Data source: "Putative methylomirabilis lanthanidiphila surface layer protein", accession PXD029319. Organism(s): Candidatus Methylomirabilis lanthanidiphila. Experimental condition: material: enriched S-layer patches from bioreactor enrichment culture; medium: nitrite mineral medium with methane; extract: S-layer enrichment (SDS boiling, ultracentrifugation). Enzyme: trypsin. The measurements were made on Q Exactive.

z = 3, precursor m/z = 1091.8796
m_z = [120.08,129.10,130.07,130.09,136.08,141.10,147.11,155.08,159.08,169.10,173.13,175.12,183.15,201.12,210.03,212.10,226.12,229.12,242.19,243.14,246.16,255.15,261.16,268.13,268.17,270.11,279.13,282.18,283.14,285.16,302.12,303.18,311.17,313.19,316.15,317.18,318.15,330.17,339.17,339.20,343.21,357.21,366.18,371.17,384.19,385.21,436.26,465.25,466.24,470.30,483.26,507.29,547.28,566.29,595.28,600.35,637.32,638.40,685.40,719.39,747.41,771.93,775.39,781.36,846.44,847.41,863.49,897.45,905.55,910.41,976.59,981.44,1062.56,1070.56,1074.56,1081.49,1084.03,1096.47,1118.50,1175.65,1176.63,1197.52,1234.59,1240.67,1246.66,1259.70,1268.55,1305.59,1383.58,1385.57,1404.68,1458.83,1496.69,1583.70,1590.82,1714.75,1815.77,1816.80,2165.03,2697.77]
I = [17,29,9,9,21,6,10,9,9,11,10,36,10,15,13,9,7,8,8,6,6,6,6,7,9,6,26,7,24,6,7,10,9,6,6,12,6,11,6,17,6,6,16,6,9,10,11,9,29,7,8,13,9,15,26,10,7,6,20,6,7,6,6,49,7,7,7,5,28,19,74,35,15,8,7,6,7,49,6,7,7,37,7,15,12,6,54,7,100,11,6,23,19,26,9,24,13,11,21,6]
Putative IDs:
  IKVEPAGPIAPGQTVTMSIDATDAEWEYQR | 99%
Modified residues: none
Mass error: +4.5 ppm
Intensity explained: 61%
Cleavages seen: 20 of 29
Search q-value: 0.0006
Residues whose order the peaks leave open: I1-K2, V3-E4, P5-A6, G7-I9, P11-V15
What each peak is: 136.08: Y immonium, 141.10: int(PA-CO), 155.08: int(GP), 169.10: int(PA), 173.13: int(TV-CO), 175.12: y(1), 201.12: int(TV), 226.12: int(PAG), 229.12: int(VE), 242.19: b(2), 268.17: int(GPI), 282.18: int(PIA), 283.14: int(PGQ), 303.18: y(2), 316.15: int(SID), 339.20: b(7)-H2O^2, 357.21: int(KVE), 384.19: int(PGQT), 436.26: int(PAGPI), 466.24: y(3), 470.30: b(4), 483.26: int(PGQTV), 507.29: int(PAGPIA), 595.28: y(4), 638.40: b(6), 771.93: b(16)-NH3^2, 781.36: y(5), 905.55: b(9), 910.41: y(6), 976.59: b(10), 981.44: y(7), 1096.47: y(8), 1197.52: y(9), 1268.55: y(10), 1383.58: y(11), 1404.68: b(27)^2, 1458.83: b(15), 1496.69: y(12), 1583.70: y(13), 1714.75: y(14), 1815.77: y(15)